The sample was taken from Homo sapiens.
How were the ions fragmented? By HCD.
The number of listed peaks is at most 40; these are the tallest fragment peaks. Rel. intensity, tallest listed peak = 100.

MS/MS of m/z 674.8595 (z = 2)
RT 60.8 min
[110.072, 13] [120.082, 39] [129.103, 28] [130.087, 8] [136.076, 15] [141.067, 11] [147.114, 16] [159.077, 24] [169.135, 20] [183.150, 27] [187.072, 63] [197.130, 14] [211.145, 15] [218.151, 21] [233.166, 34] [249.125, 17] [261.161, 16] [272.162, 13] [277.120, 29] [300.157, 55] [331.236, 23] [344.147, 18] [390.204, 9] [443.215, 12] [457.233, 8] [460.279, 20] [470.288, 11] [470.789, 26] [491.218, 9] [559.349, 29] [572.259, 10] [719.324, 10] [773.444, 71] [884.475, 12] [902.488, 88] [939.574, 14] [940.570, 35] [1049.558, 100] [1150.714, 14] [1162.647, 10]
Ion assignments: 120.082 (immonium F), 129.103 (y1-H2O+), 130.087 (y1-NH3+), 147.114 (y1+), 159.077 (a2+), 187.072 (b2+), 218.151 (y2+), 233.166 (int IF-CO), 249.125 (int FE-CO), 261.161 (int IF), 272.162 (a3+), 277.120 (int FE), 300.157 (b3+), 331.236 (y3+), 344.147 (int EVD), 390.204 (int EIF), 443.215 (int EVDV), 457.233 (int DVEI), 460.279 (y4+), 491.218 (int FEVD), 559.349 (y5+), 773.444 (y7+), 884.475 (y8-H2O+), 902.488 (y8+), 1049.558 (y9+), 1162.647 (y10+)
First choice: GEIFEVDVEIAK
Confidence: very high, 99%
Precursor error: +9.1 ppm; Share of listed intensity explained: 77%; Bonds covered: 9 of 11; Organism: Homo sapiens